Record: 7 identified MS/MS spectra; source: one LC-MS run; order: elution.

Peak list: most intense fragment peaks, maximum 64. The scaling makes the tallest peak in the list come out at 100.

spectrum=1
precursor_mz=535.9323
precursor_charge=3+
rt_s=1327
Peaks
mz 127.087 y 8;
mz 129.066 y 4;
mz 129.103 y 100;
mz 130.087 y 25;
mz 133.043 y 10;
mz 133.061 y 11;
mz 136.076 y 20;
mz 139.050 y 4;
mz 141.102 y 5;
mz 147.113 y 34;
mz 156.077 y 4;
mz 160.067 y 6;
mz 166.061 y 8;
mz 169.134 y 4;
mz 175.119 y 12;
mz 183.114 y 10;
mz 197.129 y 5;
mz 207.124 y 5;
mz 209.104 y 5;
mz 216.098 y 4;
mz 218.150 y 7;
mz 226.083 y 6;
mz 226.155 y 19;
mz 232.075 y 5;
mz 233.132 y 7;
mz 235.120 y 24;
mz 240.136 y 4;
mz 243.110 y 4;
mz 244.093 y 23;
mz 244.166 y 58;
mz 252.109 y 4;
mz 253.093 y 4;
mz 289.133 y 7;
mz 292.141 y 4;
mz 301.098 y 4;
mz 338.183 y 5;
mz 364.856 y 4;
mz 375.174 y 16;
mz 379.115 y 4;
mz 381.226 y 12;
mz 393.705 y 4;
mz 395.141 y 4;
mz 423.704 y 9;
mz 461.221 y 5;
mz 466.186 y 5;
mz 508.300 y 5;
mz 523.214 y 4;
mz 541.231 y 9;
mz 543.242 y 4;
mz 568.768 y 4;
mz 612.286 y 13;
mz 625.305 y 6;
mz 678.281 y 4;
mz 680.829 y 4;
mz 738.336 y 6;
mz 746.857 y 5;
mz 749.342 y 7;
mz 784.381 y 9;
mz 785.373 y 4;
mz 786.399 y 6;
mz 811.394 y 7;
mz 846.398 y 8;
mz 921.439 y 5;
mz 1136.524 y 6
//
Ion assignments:
147.113,y1
244.166,y2
381.226,y3
784.381,y6
921.439,y7
461.221,y7^2
1136.524,y9
568.768,y9^2
625.305,y10^2
746.857,y12^2
129.103,y1-18
130.087,y1-17
226.155,y2-18
680.829,y11-17^2
738.336,y12-17^2
133.043,imm C(cam)
Candidates:
  IN[+0.9840]QLTNHC[+57.0215]KDHPK 0.90
  INQ[+0.9840]LTNHC[+57.0215]KDHPK 0.05
Too few site-determining ions to place the modification firmly.
Molecular formula: C67H108N22O22S
Theoretical neutral mass: 1604.7729 Da
Matched intensity: 47%
Backbone bonds with an ion: 8 of 12
Protein: Small ribosomal subunit protein uS15 (rpsO, Q73NW2)
Protein positions: 36-48
Residues the ladder does not order: N2-Q3, T5-N6, C8-D10

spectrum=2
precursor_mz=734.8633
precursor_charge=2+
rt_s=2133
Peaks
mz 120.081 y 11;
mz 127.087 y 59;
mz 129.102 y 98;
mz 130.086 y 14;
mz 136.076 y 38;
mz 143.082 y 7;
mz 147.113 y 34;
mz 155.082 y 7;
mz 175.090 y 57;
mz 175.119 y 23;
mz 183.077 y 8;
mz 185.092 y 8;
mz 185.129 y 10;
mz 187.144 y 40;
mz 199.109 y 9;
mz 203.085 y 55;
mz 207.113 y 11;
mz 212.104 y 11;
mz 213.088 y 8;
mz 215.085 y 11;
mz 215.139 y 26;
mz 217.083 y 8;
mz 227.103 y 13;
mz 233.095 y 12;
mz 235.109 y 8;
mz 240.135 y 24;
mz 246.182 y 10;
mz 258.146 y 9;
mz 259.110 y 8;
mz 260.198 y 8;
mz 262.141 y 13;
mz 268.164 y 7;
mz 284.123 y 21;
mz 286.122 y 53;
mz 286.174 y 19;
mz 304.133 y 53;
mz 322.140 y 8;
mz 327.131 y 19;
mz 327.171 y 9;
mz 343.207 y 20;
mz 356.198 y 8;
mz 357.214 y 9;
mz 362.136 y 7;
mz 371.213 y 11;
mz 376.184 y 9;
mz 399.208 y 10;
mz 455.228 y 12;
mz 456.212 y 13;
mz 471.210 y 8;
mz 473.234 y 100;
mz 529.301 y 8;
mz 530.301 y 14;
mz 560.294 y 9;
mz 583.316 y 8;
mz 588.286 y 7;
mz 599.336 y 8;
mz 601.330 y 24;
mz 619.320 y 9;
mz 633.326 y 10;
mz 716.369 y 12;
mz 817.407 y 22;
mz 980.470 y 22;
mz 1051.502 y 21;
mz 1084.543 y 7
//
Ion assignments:
147.113,y1
262.141,y2
376.184,y3
473.234,y4
601.330,y5
817.407,y7
980.470,y8
1051.502,y9
633.326,y11^2
203.085,b2
304.133,b3
129.102,y1-18
130.086,y1-17
455.228,y4-18
456.212,y4-17
583.316,y5-18
286.122,b3-18
399.208,b4-18
175.090,a2
185.129,internal-LA
187.144,internal-TL-28
207.113,internal-AY-28
212.104,internal-PN
215.085,internal-MT-18
215.139,internal-TL
217.083,internal-SE
233.095,internal-MT
235.109,internal-AY
240.135,internal-EK-18
258.146,internal-EK
322.140,internal-AYS
327.131,internal-PND
136.076,imm Y
Candidates:
  AMTLAYSEKPNDK at M+1 0.99
Molecular formula: C63H102N16O22S
Theoretical neutral mass: 1466.7075 Da
Matched intensity: 70%
Backbone bonds with an ion: 10 of 12
Protein: TPR domain protein (TDE_1092, Q73NR0)
Protein positions: 957-969
Residues the ladder does not order: A1-M2, S7-E8

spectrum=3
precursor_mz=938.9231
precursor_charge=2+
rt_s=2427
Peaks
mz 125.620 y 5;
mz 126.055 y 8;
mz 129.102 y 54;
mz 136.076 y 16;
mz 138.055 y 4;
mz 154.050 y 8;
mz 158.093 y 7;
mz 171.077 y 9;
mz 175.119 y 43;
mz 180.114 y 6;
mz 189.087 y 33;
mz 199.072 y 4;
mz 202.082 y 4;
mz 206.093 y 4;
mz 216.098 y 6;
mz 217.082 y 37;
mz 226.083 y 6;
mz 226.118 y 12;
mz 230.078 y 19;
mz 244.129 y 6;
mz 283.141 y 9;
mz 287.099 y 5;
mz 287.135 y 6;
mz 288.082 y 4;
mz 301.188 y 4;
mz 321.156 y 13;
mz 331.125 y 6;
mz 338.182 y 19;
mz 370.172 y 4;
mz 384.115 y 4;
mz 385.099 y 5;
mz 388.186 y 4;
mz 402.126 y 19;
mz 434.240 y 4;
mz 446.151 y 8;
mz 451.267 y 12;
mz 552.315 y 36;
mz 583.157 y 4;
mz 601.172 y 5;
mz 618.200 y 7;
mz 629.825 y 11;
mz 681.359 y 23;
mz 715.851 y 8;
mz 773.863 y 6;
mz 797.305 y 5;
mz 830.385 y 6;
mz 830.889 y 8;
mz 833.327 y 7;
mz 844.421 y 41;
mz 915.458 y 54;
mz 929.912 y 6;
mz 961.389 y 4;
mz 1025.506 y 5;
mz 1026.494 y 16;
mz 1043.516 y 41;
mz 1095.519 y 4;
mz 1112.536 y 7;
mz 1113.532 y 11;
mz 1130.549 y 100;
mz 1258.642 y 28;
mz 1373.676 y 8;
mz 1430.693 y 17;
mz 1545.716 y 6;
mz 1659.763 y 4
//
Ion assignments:
175.119,y1
338.182,y2
451.267,y3
552.315,y4
681.359,y5
844.421,y6
915.458,y7
1043.516,y8
1130.549,y9
1258.642,y10
629.825,y10^2
1373.676,y11
1430.693,y12
715.851,y12^2
1545.716,y13
1659.763,y14
830.385,y14^2
217.082,b2
331.125,b3
446.151,b4
618.200,b6
833.327,b8
961.389,b9
158.093,y1-17
321.156,y2-17
434.240,y3-17
1025.506,y8-18
1026.494,y8-17
1112.536,y9-18
1113.532,y9-17
199.072,b2-18
601.172,b6-17
189.087,a2
929.912,p-17^2
202.082,internal-ND-28
216.098,internal-SQ
230.078,internal-ND
244.129,internal-DK
287.099,internal-NDG
287.135,internal-SQA
288.082,internal-DGD
402.126,internal-NDGD
136.076,imm Y
830.889,y14^2 iso1
Candidates:
  SENDGDKSQAYETLYR at M+1 0.99
Molecular formula: C78H118N22O32
Theoretical neutral mass: 1874.8282 Da
Matched intensity: 82%
Backbone bonds with an ion: 14 of 15
Protein: Isoleucine--tRNA ligase (ileS, Q73JB2)
Protein positions: 777-792
Residues the ladder does not order: S1-E2

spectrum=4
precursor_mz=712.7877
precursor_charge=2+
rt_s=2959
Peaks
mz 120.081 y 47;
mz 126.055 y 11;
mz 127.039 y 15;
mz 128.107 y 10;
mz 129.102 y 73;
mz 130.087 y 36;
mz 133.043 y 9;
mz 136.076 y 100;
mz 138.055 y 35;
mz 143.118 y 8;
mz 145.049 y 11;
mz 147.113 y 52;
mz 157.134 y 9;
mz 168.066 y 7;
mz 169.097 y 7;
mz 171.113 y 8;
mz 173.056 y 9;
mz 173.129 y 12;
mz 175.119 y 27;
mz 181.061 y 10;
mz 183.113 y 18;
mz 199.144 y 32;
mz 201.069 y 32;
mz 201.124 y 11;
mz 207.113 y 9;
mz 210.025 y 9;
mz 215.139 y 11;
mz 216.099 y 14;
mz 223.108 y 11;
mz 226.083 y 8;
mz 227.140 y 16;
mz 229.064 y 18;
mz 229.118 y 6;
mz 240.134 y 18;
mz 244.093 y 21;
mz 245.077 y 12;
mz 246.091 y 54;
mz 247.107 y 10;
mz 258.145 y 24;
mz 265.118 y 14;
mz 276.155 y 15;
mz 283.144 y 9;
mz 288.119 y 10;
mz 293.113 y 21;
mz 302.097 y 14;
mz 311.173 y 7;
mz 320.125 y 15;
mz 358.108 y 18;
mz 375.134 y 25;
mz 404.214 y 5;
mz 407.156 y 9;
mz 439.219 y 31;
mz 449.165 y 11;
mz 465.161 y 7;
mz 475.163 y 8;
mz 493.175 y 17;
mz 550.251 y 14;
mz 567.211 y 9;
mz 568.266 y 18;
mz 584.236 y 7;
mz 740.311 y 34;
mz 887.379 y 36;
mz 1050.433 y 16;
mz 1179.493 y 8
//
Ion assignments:
147.113,y1
276.155,y2
439.219,y3
568.266,y4
740.311,y6
887.379,y7
1050.433,y8
1179.493,y9
246.091,b2
375.134,b3
129.102,y1-18
130.087,y1-17
258.145,y2-18
550.251,y4-18
229.064,b2-17
358.108,b3-17
173.056,internal-GD
216.099,internal-NE-28
226.083,internal-NE-18
244.093,internal-NE
245.077,internal-DE
265.118,internal-EY-28
293.113,internal-EY
302.097,internal-GDE
320.125,internal-FGD
407.156,internal-NEY
449.165,internal-FGDE
465.161,internal-GDEY
120.081,imm F
136.076,imm Y
Candidates:
  MNEYFGDEYEK 0.99
Molecular formula: C63H85N13O23S
Theoretical neutral mass: 1423.5602 Da
Matched intensity: 64%
Backbone bonds with an ion: 8 of 10
Protein: Conserved domain protein (TDE_1862, Q73LK0)
Protein positions: 74-84
Residues the ladder does not order: M1-N2, G6-D7

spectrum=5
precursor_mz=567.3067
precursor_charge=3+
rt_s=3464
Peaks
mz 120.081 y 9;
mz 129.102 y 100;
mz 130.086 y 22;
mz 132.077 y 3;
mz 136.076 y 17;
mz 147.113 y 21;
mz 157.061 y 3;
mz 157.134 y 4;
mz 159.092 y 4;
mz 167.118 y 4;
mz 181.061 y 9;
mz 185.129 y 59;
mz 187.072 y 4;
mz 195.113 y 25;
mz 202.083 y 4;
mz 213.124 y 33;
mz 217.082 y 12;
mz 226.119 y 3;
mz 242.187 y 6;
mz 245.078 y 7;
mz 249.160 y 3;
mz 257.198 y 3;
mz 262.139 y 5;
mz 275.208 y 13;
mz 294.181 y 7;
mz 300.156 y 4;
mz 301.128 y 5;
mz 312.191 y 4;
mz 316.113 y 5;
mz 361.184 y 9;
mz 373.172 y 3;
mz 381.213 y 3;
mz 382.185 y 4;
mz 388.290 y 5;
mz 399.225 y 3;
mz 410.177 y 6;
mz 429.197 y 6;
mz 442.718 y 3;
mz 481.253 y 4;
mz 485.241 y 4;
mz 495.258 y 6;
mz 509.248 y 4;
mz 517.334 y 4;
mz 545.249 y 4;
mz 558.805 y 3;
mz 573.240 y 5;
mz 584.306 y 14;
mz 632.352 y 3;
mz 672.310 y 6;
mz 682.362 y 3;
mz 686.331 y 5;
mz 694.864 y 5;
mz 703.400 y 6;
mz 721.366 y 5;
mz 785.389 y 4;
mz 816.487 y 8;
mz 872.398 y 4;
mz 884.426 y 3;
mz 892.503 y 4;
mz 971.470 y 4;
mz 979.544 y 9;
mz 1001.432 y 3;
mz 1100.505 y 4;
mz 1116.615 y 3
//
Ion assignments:
147.113,y1
275.208,y2
388.290,y3
517.334,y4
632.352,y5
703.400,y6
816.487,y7
979.544,y8
1116.615,y9
558.805,y9^2
694.864,y12^2
213.124,b2
312.191,b3
399.225,b4
584.306,b6
721.366,b7
361.184,b7^2
884.426,b8
442.718,b8^2
129.102,y1-18
130.086,y1-17
257.198,y2-18
195.113,b2-18
294.181,b3-18
381.213,b4-18
495.258,b5-18
185.129,a2
187.072,internal-AD
202.083,internal-SN
217.082,internal-DE-28
242.187,internal-LK
245.078,internal-DE
300.156,internal-LAD
301.128,internal-HY
316.113,internal-ADE
410.177,internal-SNAH
429.197,internal-LADE
136.076,imm Y
Candidates:
  [+26.0157]-VSVSNAHYLADELKK 0.85
  anything else 0.15
Theoretical neutral mass: 1698.8941 Da
Matched intensity: 80%
Backbone bonds with an ion: 12 of 14
Protein: Glycine cleavage system P protein, subunit 1 (gcvP1, Q73M84)
Protein positions: 350-364
Residues the ladder does not order: V1-S2, N5-A6

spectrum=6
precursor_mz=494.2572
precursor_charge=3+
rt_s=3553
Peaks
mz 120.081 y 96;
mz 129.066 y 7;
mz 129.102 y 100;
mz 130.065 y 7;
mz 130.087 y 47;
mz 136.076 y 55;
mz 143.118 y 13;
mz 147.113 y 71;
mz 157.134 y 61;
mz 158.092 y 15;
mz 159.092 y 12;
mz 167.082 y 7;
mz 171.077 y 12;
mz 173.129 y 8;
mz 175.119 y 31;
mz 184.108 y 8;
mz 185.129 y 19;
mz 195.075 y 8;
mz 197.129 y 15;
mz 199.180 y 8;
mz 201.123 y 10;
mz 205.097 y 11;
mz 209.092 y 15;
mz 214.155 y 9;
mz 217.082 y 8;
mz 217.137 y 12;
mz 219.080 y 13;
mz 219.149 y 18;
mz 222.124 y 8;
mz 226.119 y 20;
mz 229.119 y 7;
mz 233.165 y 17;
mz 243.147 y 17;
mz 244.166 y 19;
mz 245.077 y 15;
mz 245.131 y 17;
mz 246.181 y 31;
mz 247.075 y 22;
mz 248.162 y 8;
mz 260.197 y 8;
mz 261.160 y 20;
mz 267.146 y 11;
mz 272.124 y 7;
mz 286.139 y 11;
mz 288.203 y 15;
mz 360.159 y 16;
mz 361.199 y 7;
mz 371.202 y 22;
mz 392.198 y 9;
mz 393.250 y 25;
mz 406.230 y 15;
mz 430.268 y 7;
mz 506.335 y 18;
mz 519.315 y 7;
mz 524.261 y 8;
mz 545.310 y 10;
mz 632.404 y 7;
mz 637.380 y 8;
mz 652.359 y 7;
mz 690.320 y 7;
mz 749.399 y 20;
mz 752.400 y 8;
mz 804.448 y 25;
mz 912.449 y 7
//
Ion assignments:
147.113,y1
246.181,y2
393.250,y3
197.129,y3^2
506.335,y4
637.380,y5
752.400,y6
243.147,b2
371.202,b3
129.102,y1-18
130.087,y1-17
226.119,b2-17
360.159,internal-DML
392.198,internal-MLF
120.081,imm F
Candidates:
  NKQLDEDMLFVK at M+1 0.99
Molecular formula: C65H106N16O21S
Theoretical neutral mass: 1478.7439 Da
Matched intensity: 43%
Backbone bonds with an ion: 8 of 11
Protein: Large ribosomal subunit protein uL22 (rplV, Q73PM7)
Protein positions: 66-77
Residues the ladder does not order: N1-K2, L4-E6

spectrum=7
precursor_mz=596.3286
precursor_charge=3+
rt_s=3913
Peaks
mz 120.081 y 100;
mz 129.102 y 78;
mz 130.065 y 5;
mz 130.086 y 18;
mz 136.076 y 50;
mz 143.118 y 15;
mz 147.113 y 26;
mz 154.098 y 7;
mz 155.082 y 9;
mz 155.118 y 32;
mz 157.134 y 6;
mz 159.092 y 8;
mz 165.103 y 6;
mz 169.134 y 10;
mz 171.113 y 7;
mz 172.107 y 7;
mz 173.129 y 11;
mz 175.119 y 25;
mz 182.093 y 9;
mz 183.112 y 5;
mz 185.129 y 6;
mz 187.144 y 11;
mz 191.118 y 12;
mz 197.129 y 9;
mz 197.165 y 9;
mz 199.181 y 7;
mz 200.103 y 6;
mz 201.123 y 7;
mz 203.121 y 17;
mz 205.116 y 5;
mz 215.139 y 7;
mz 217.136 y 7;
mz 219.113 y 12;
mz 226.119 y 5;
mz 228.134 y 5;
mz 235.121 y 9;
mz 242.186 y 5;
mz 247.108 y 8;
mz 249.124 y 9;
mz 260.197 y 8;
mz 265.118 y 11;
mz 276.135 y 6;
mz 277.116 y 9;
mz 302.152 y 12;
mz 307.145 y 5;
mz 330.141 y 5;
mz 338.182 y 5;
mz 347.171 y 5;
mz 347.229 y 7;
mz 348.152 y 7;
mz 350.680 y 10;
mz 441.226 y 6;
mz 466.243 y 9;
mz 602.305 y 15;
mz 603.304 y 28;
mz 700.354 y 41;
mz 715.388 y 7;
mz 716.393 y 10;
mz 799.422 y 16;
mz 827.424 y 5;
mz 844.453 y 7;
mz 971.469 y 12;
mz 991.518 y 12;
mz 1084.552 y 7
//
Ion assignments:
175.119,y1
338.182,y2
466.243,y3
603.304,y4
302.152,y4^2
700.354,y5
350.680,y5^2
799.422,y6
971.469,y8
1084.552,y9
242.186,b2
169.134,b3-18^2
716.393,b13-17^2
120.081,imm F
136.076,imm Y
Candidates:
  KLIAFELGDVPHQYR at M+1 0.99
Molecular formula: C83H128N22O22
Theoretical neutral mass: 1784.9574 Da
Matched intensity: 40%
Backbone bonds with an ion: 9 of 14
Protein: Transcriptional regulator, LysR family (TDE_0400, Q73QP3)
Protein positions: 255-269
Residues the ladder does not order: K1-L2, I3-E6, G8-D9

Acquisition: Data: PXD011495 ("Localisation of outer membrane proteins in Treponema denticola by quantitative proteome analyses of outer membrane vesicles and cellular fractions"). Species: Treponema denticola ATCC 35405. Label-free proteomics of Treponema denticola outer membrane vesicles and cellular fractions to localise outer membrane proteins and lipoproteins. Whole cell samples are compared with other fractions across replicates. Recorded for this sample: strain: ATCC 35405. Protein cleavage by trypsin. Mass spectrometer Q Exactive, fragmentation HCD.